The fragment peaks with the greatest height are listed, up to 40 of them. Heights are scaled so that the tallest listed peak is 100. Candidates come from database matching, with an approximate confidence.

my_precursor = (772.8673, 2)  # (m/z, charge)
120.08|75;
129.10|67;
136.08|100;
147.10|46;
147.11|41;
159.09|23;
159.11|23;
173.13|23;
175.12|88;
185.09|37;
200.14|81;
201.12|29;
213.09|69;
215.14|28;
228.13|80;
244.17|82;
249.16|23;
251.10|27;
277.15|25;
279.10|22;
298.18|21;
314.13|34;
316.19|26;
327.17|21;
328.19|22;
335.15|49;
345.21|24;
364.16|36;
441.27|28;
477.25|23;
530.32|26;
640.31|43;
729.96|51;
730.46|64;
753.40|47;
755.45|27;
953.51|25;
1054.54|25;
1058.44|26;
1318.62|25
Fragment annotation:
y1 +K: 147.11
y3 +C[+57.0215]G: 364.16
y4 +L: 477.25
y5 +Y: 640.31
y6 +I: 753.40
y8 +SI: 953.51
b2 +YD: 279.10
y1-H2O: 129.10
a2: 251.10
int PDT: 314.13
Y immonium: 136.08
Candidate peptides:
- YDPDTSIIYLC[+57.0215]GK, probability 99%
Molecular formula: C69H105N15O23S | Calculated monoisotopic mass: 1543.7228 Da | Matched intensity: 28% | Bonds covered: 7 of 12 | Protein: Coronin-1C (CORO1C, Q9ULV4) | Location: 273-285 | Taxon: Homo sapiens | Precursor neutral mass: 1543.720 Da | Specificity: one end was not made by the enzyme | Order not shown by the fragments: Y1-D2, P3-T5, S6-I7, C11-G12

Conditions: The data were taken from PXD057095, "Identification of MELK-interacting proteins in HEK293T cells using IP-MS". The biological material was derived from Homo sapiens. Conditions of this sample: strain: HEK293T; material: cell lysate; extract: anti-FLAG immunoprecipitate, 3×FLAG peptide eluate; time: 48 h after transfection. Digest: trypsin. Instrument used: Q Exactive HF. Fragmentation used: HCD.